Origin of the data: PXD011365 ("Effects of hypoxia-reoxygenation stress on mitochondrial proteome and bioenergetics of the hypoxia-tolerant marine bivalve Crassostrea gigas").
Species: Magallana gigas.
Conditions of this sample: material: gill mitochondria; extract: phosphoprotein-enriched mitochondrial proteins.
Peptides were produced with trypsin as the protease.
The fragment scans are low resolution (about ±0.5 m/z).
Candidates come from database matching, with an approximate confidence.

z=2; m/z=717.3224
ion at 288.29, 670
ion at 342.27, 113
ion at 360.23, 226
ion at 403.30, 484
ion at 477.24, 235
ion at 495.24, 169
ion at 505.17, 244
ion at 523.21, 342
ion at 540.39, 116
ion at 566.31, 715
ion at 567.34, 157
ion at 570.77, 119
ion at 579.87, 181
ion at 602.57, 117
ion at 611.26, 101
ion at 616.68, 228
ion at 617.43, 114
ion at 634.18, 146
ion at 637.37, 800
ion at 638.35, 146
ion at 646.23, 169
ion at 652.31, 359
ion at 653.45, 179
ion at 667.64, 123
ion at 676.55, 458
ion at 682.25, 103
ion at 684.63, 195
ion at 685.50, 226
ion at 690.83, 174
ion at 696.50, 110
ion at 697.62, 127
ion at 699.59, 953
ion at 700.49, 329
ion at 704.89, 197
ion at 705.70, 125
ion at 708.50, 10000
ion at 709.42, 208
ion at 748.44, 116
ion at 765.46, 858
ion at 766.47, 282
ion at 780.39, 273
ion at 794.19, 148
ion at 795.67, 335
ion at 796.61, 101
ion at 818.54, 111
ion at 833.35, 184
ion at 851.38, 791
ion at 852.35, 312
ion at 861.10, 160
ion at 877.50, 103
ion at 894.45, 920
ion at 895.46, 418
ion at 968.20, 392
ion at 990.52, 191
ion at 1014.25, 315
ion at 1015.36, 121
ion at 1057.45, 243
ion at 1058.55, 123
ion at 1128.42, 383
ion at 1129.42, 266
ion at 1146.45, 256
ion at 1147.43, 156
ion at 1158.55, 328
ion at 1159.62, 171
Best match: QM(ox)TYEQAYDIR (very high, 99%)
Modifications: oxidation on M2 | Chemical formula: C61H92N16O22S | Theoretical neutral mass: 1432.6293 Da | Mass error: +0.7 ppm | Cleavages seen: 8 of 10 | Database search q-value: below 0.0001 | Neutral mass: 1432.630 Da
Annotation:
ion at 288.29, 670 y2
ion at 342.27, 113 none
ion at 360.23, 226 b3-NH3
ion at 403.30, 484 y3
ion at 477.24, 235 none
ion at 495.24, 169 none
ion at 505.17, 244 none
ion at 523.21, 342 b4-NH3
ion at 540.39, 116 none
ion at 566.31, 715 y4
ion at 567.34, 157 y4 M+1
ion at 570.77, 119 none
ion at 579.87, 181 none
ion at 602.57, 117 none
ion at 611.26, 101 none
ion at 616.68, 228 none
ion at 617.43, 114 none
ion at 634.18, 146 none
ion at 637.37, 800 y5
ion at 638.35, 146 y5 M+1
ion at 646.23, 169 none
ion at 652.31, 359 b5-NH3
ion at 653.45, 179 b5-NH3 M+1
ion at 667.64, 123 none
ion at 676.55, 458 none
ion at 682.25, 103 none
ion at 684.63, 195 none
ion at 685.50, 226 none
ion at 690.83, 174 none
ion at 696.50, 110 none
ion at 697.62, 127 none
ion at 699.59, 953 none
ion at 700.49, 329 none
ion at 704.89, 197 none
ion at 705.70, 125 none
ion at 708.50, 10000 parent-H2O++
ion at 709.42, 208 none
ion at 748.44, 116 none
ion at 765.46, 858 y6
ion at 766.47, 282 y6 M+1
ion at 780.39, 273 b6-NH3
ion at 794.19, 148 none
ion at 795.67, 335 none
ion at 796.61, 101 none
ion at 818.54, 111 none
ion at 833.35, 184 none
ion at 851.38, 791 b7-NH3
ion at 852.35, 312 b7-NH3 M+1
ion at 861.10, 160 none
ion at 877.50, 103 none
ion at 894.45, 920 y7
ion at 895.46, 418 y7 M+1
ion at 968.20, 392 none
ion at 990.52, 191 none
ion at 1014.25, 315 none
ion at 1015.36, 121 none
ion at 1057.45, 243 y8
ion at 1058.55, 123 y8 M+1
ion at 1128.42, 383 b9-H2O
ion at 1129.42, 266 none
ion at 1146.45, 256 b9
ion at 1147.43, 156 b9 M+1
ion at 1158.55, 328 y9
ion at 1159.62, 171 y9 M+1